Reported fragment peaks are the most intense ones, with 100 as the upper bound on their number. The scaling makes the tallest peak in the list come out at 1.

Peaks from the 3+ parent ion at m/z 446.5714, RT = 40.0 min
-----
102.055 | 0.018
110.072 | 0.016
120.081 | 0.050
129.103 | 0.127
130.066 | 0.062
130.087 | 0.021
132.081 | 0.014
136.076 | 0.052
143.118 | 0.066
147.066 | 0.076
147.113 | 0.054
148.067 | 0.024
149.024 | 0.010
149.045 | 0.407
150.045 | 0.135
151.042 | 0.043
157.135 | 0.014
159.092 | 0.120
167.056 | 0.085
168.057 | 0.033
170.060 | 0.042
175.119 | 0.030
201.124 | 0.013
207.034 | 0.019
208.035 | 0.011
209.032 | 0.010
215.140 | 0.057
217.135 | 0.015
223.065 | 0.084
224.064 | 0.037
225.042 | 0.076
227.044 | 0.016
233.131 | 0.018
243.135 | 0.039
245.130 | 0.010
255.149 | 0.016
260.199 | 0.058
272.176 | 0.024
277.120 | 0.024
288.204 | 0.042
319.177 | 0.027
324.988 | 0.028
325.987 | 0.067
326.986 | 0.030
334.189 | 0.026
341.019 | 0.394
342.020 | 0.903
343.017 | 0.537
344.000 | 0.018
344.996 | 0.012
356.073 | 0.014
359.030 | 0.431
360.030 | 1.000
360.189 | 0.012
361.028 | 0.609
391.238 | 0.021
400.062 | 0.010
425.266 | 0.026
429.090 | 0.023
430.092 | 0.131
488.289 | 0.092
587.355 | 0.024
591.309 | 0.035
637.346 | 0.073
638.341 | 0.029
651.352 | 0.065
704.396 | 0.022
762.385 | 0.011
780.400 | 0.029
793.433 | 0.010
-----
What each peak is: 110.07: immonium H; 143.12: a2; 159.09: immonium W; 175.12: y1; 288.20: y2; 319.18: y5^2; 425.27: y3; 637.35: y5; 780.40: b8-18; 793.43: y7
ID: GIWSTGVPDHIR
Estimated probability: 90%
Monoisotopic mass: 1336.6888 Da
Precursor mass error: +2.7 ppm
Bonds covered: 5 of 11
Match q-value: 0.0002
From protein: Mitochondrial COX1 translation regulator PET309 (PET309, P32522)
Location: 17-28
Neutral mass: 1336.692 Da
Order taken from the database: G1-T5, G6-V7, P8-D9

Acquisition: This sample is of Saccharomyces cerevisiae origin. The enzyme used for digestion was trypsin. For these spectra the fragmentation method was HCD.